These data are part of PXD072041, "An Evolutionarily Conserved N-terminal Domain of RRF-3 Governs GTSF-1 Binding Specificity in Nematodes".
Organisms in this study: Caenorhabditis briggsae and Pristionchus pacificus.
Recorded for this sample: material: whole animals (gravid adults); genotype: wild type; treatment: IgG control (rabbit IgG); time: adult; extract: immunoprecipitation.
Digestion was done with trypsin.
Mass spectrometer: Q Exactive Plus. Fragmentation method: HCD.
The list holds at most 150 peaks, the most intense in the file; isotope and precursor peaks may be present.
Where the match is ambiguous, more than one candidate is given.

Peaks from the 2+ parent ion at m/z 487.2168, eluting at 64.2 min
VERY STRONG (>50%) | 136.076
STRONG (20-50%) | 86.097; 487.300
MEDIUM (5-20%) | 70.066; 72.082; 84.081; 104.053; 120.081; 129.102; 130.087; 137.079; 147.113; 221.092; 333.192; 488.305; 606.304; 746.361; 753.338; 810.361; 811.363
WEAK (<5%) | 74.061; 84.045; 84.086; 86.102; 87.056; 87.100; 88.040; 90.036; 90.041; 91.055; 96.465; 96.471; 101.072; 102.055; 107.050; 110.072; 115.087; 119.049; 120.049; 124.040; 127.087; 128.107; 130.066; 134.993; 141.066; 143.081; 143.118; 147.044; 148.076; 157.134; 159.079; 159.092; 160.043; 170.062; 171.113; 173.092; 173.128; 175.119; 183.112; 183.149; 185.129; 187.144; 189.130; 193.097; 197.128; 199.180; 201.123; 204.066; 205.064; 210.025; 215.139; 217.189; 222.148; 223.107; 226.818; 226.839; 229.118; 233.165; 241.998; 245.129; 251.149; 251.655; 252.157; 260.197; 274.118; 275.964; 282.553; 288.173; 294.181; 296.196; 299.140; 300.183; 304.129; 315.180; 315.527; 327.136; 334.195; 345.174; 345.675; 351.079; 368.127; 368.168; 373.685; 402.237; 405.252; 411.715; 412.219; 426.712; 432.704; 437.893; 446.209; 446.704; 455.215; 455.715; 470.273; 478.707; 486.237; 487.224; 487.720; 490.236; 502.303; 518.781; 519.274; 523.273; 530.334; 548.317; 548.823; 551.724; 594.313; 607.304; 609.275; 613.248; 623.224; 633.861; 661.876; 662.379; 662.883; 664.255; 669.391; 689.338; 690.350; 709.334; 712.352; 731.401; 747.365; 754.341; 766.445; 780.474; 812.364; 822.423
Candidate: YGM(+15.99)SWWK
Certainty: confident, 99%
Calculated monoisotopic mass: 972.4164 Da
Precursor error: +2.7 ppm
Share of listed intensity explained: 49%
Cleavages seen: 6 of 6
From protein: Ucr-1 (WBGene00111182, A0A2A6CQV5)
Precursor neutral mass: 972.419 Da
Order not shown by the fragments: none
Matched peaks: 147.11: y1, 333.19: y2, 519.27: y3, 606.30: y4, 753.34: y5, 810.36: y6, 221.09: b2, 368.13: b3, 129.10: y1-H2O, 130.09: y1-NH3, 315.18: y2-H2O, 689.34: y5-CH4SO, 368.17: y5-H2O²⁺, 746.36: y6-CH4SO, 304.13: b3-CH4SO, 623.22: b5-H2O, 193.10: a2, 455.22: precursor-CH4SO²⁺, 478.71: precursor-NH3²⁺, 205.06: internal-GM(+15.99), 274.12: internal-SW, 84.08: imm K-NH3, 104.05: imm M, 136.08: imm Y, 159.09: imm W, 137.08: imm Y 13C, 334.20: y2 13C, 455.72: precursor-CH4SO²⁺ 13C, 607.30: y4 13C, 747.37: y6-CH4SO 13C, 754.34: y5 13C, 811.36: y6 13C, 812.36: y6 13C2